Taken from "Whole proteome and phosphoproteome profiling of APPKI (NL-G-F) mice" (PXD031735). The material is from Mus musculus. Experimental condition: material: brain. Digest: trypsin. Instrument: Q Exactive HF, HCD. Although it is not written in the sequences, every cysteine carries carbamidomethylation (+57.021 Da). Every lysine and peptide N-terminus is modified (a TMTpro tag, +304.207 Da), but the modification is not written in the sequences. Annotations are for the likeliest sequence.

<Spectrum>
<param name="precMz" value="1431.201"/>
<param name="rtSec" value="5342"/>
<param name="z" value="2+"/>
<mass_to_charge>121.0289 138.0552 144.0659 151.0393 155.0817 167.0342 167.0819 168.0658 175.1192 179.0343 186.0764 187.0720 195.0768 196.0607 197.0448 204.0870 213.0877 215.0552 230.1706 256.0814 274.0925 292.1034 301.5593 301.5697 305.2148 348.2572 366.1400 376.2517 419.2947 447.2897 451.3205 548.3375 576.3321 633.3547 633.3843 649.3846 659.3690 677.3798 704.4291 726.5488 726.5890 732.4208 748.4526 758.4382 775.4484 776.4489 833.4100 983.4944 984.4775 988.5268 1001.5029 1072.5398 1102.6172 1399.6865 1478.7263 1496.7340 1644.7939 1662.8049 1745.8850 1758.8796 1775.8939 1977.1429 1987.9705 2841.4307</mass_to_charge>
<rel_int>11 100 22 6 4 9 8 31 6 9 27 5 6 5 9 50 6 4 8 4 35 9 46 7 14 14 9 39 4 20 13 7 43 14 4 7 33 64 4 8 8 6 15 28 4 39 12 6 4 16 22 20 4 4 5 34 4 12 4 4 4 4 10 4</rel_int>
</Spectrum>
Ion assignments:
* 677.3798 = b4+
* 576.3321 = b3+
* 776.4489 = b5+
* 376.2517 = b1+
* 1496.7340 = y15+
* 659.3690 = b4-H2O+
* 758.4382 = b5-H2O+
* 1001.5029 = y10+
* 447.2897 = b2+
* 1072.5398 = y11+
* 988.5268 = b7+
* 748.4526 = a5+
* 305.2148 = cleaved tag
* 348.2572 = a1+
* 833.4100 = y8+
* 1662.8049 = y17-H3PO4+
* 1987.9705 = y20-H3PO4+
* 649.3846 = a4+
* 548.3375 = a3+
* 175.1192 = y1+
* 213.0877 = internal PD
* 983.4944 = y10-H2O+
* 1478.7263 = y15-H2O+
* 1775.8939 = y18-H3PO4+
* 1399.6865 = y14+
* 419.2947 = a2+
* 984.4775 = y10-NH3+
Matches:
1. AAETVPDLPS[Phospho]PPTEAPAPASNTSTR: 99%
Chemical formula: C113[13C]7H195N30[15N]2O46P; Theoretical neutral mass: 2860.3816 Da; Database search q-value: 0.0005; Protein's organism: Mus musculus; Neutral mass: 2860.387 Da